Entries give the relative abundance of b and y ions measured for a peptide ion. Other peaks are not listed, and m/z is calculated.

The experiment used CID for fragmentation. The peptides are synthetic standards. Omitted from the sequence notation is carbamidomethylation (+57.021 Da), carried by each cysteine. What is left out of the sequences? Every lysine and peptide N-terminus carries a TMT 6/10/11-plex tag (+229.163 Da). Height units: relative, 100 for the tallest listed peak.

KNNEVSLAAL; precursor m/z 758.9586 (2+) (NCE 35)
522.316: 12 (b5^2+)
565.832: 21 (b6^2+)
587.428: 1 (b1)
622.374: 40 (b7^2+)
657.893: 100 (b8^2+)
693.411: 79 (b9^2+)
701.471: 11 (b2)
702.403: 9 (y7)
944.557: 2 (b4)
1043.625: 4 (b5)
1130.657: 1 (b6)

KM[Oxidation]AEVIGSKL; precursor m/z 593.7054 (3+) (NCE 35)
467.775: 60 (b4^2+)
517.309: 60 (b5^2+)
573.852: 100 (b6^2+)
576.392: 20 (y3)
587.428: 20 (b1)
633.413: 80 (y4)
746.497: 40 (y5)
845.566: 20 (y6)

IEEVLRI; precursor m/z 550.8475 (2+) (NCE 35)
288.203: 5 (y2)
315.203: 14 (y5^2+)
343.254: 25 (b1)
401.287: 5 (y3)
472.297: 58 (b2)
485.300: 99 (b6^2+)
500.355: 72 (y4)
601.339: 100 (b3)
629.398: 37 (y5)
700.408: 100 (b4)
758.441: 45 (y6)
813.492: 67 (b5)

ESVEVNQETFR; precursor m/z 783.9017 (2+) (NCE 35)
322.187: 4 (y2)
359.213: 35 (b1)
423.235: 29 (y3)
446.245: 30 (b2)
447.227: 4 (y7^2+)
545.313: 30 (b3)
552.278: 7 (y4)
674.356: 100 (b4)
680.336: 10 (y5)
773.424: 20 (b5)
794.379: 24 (y6)
887.467: 30 (b6)
893.448: 61 (y7)
1015.526: 22 (b7)
1022.490: 47 (y8)
1121.559: 23 (y9)
1144.568: 47 (b8)
1208.591: 66 (y10)
1245.616: 14 (b9)
1392.684: 15 (b10)

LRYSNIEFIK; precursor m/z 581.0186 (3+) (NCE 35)
250.181: 2 (b2^2+)
331.713: 2 (b3^2+)
343.254: 7 (b1)
375.229: 4 (b4^2+)
376.276: 55 (y1)
383.239: 4 (y4^2+)
432.250: 31 (b5^2+)
488.793: 19 (b6^2+)
489.360: 56 (y2)
499.355: 2 (b2)
540.319: 2 (y7^2+)
553.314: 100 (b7^2+)
626.848: 55 (b8^2+)
636.428: 69 (y3)
662.419: 1 (b3)
683.390: 16 (b9^2+)
699.901: 5 (y9^2+)
749.451: 1 (b4)
765.471: 31 (y4)
863.494: 8 (b5)
878.555: 6 (y5)
976.578: 5 (b6)
1105.620: 9 (b7)
1252.689: 4 (b8)
1365.773: 2 (b9)

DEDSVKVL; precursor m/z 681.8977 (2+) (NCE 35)
345.197: 15 (b1)
474.240: 12 (b2)
566.816: 100 (b6^2+)
588.428: 17 (y3)
589.267: 91 (b3)
616.350: 84 (b7^2+)
676.299: 2 (b4)
687.497: 2 (y4)
774.529: 72 (y5)
775.367: 44 (b5)
889.556: 13 (y6)
1018.598: 12 (y7)

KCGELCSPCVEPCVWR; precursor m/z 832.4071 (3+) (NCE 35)
359.179: 2 (y5^2+)
361.198: 7 (y2)
374.233: 3 (b2^2+)
402.744: 5 (b3^2+)
460.267: 4 (y3)
467.265: 32 (b4^2+)
523.807: 20 (b5^2+)
553.250: 1 (y8^2+)
587.428: 9 (b1)
601.776: 32 (y9^2+)
603.822: 58 (b6^2+)
620.297: 5 (y4)
645.292: 4 (y10^2+)
647.338: 55 (b7^2+)
695.865: 3 (b8^2+)
717.350: 98 (y5)
725.307: 3 (y11^2+)
747.459: 3 (b2)
775.880: 42 (b9^2+)
781.849: 6 (y12^2+)
804.480: 8 (b3)
846.393: 22 (y6)
889.936: 100 (b11^2+)
933.523: 13 (b4)
938.462: 1 (b12^2+)
945.461: 20 (y7)
1018.477: 12 (b13^2+)
1046.607: 14 (b5)
1068.012: 11 (b14^2+)
1105.492: 10 (y8)
1161.051: 9 (b15^2+)
1202.545: 64 (y9)
1206.638: 9 (b6)
1289.577: 16 (y10)
1293.670: 18 (b7)
1449.607: 7 (y11)
1562.691: 4 (y12)
1649.821: 1 (b10)
1778.864: 2 (b11)
1908.786: 1 (y15)

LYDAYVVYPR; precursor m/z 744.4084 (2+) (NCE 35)
272.172: 4 (y2)
343.254: 15 (b1)
435.235: 5 (y3)
491.753: 1 (y8^2+)
506.318: 9 (b2)
534.303: 5 (y4)
573.285: 1 (y9^2+)
621.345: 87 (b3)
633.372: 5 (y5)
692.382: 12 (b4)
796.435: 7 (y6)
855.445: 25 (b5)
867.472: 100 (y7)
954.513: 26 (b6)
982.499: 15 (y8)
1053.582: 25 (b7)
1145.563: 29 (y9)
1216.645: 10 (b8)
1313.698: 3 (b9)

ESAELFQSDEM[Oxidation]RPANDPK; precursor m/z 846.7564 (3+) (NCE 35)
376.276: 5 (y1)
473.328: 88 (y2)
587.316: 5 (y8^2+)
646.325: 5 (b4)
651.837: 7 (y9^2+)
759.409: 5 (b5)
870.488: 5 (y6)
906.477: 2 (b6)
1026.589: 5 (y7)
1033.470: 100 (b16^2+)
1034.536: 95 (b7)
1236.595: 10 (b9)
1365.637: 2 (b10)